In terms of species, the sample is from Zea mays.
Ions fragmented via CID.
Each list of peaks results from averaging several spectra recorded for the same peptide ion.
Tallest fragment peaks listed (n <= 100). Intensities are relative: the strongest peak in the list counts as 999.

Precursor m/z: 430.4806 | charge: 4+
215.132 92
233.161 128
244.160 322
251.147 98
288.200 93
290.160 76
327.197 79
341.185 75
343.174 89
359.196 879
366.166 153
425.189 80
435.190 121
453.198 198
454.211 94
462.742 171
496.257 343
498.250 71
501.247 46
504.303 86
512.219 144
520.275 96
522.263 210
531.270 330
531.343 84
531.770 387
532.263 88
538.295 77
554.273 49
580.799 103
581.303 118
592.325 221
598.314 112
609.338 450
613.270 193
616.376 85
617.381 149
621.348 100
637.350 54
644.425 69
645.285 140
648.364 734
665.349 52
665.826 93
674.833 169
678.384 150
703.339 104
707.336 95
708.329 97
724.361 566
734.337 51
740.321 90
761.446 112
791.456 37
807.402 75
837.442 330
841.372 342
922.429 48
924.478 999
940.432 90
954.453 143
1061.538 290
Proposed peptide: GIVTGMVHSIDIHPSR 0.99
Calculated monoisotopic mass: 1717.8934 Da; Matched intensity: 55%; Backbone bonds with an ion: 9 of 15
Peak identities:
359.196	y3
496.257	y4
609.338	y5
724.361	y6
837.442	y7
924.478	y8
462.742	y8++
1061.538	y9
531.270	y9++
580.799	y10++
674.833	y12++
341.185	y3-H2O
707.336	y6-NH3
522.263	y9-H2O++
665.826	y12-H2O++
251.147	internal-IH
366.166	internal-DIH
425.189	internal-GMVH
453.198	internal-HSID
531.770	y9++ 13C
532.263	y9++ 13C2
581.303	y10++ 13C